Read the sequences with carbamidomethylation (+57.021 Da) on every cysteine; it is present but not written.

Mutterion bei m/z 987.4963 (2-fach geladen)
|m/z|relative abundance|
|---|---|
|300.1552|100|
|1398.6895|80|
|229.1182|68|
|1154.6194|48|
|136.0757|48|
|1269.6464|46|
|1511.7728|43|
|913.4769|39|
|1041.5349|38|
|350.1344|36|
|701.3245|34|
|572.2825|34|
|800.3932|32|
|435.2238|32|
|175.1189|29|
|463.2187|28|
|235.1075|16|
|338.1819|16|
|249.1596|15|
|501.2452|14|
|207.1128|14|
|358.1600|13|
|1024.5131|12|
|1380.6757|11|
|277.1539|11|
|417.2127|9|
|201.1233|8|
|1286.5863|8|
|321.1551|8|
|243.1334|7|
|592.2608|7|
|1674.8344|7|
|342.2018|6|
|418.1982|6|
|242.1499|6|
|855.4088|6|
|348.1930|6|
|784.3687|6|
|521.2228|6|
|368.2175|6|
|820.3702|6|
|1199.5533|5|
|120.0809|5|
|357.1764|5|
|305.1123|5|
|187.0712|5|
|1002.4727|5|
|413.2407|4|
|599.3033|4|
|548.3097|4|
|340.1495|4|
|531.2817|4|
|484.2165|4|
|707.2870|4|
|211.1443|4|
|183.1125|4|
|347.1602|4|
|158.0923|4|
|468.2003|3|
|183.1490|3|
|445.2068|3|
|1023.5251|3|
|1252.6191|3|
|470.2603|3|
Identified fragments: 175.12: y1; 338.18: y2; 501.25: y3; 572.28: y4; 701.32: y5; 800.39: y6; 913.48: y7; 1041.53: y8; 1154.62: y9; 1269.65: y10; 1398.69: y11; 1511.77: y12; 1674.83: y13; 229.12: b2; 300.16: b3; 463.22: b4; 820.37: b7; 158.09: y1-NH3; 321.16: y2-NH3; 484.22: y3-NH3; 1023.53: y8-H2O; 1024.51: y8-NH3; 1252.62: y10-NH3; 1380.68: y11-H2O; 445.21: b4-H2O; 201.12: a2; 435.22: a4; 187.07: internal-DA; 207.11: internal-AY-CO; 235.11: internal-AY; 242.15: internal-LQ; 243.13: internal-IE; 249.16: internal-YI-CO; 277.15: internal-YI; 340.15: internal-IED-H2O; 342.20: internal-LVE; 348.19: internal-AYI; 350.13: internal-DAY; 357.18: internal-DLQ; 358.16: internal-IED; 413.24: internal-LVEA; 470.26: internal-DLQL; 521.22: internal-YIED; 136.08: Y immonium
Matches:
#1 IDAYIEDLQLVEAYYR	0.99
PTMs: none
Precursor mass error: -0.1 ppm
Cleavages seen: 14 of 15

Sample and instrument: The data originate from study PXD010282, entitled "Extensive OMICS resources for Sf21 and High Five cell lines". Organisms in this study: Spodoptera frugiperda and Trichoplusia ni. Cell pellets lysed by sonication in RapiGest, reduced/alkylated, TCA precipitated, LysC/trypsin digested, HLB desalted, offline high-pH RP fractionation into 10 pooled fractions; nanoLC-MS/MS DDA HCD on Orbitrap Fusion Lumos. Conditions of this sample: strain: Sf21; material: cells; extract: tryptic peptides, high pH reversed-phase prefractionated; method: MaxQuant Andromeda peak list, HCD FTMS. Proteins were proteolysed with trypsin. Fragments with a clear isotope pattern were recalculated as singly charged ions.